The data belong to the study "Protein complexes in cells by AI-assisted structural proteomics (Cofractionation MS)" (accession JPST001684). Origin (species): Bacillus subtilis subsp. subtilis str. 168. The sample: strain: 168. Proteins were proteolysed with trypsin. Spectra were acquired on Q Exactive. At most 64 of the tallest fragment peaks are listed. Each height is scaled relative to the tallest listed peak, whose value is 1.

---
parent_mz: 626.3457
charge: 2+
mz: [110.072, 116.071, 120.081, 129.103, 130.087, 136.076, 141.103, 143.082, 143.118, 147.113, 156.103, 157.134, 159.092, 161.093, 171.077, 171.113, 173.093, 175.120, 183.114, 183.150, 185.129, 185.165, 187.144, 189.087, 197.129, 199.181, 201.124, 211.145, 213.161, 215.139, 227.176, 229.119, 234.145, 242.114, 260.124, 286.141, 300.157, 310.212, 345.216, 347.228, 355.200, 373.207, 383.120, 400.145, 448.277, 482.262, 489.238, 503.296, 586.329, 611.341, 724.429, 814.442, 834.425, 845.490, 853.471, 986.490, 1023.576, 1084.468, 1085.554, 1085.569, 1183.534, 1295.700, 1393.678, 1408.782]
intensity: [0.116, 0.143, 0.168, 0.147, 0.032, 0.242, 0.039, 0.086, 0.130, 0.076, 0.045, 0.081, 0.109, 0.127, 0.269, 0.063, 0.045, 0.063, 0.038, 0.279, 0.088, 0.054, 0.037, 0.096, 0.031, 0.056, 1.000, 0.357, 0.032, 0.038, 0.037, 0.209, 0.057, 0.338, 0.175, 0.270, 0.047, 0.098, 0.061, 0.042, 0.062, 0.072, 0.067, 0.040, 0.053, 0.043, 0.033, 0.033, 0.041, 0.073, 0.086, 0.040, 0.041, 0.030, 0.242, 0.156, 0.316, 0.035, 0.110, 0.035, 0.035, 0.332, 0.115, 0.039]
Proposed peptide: DIGIEIYTLSK
Confidence in the match: secure, 99%
Modified residues: none
Molecular formula: C57H94N12O19
Monoisotopic mass: 1250.6758 Da
Precursor mass error: +0.8 ppm
Explained intensity: 38%
Bonds covered: 9 of 10
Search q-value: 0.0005
Protein's organism: Bacillus subtilis
Observed mass: 1250.677 Da
Order taken from the database: D1-I2
Assignments: [(147.113, "y1"), (234.145, "y2"), (347.228, "y3"), (448.277, "y4"), (611.341, "y5"), (724.429, "y6"), (853.471, "y7"), (1023.576, "y9"), (229.119, "b2"), (286.141, "b3"), (129.103, "y1-H2O"), (130.087, "y1-NH3"), (201.124, "a2"), (300.157, "internal-GIE"), (136.076, "Y immonium")]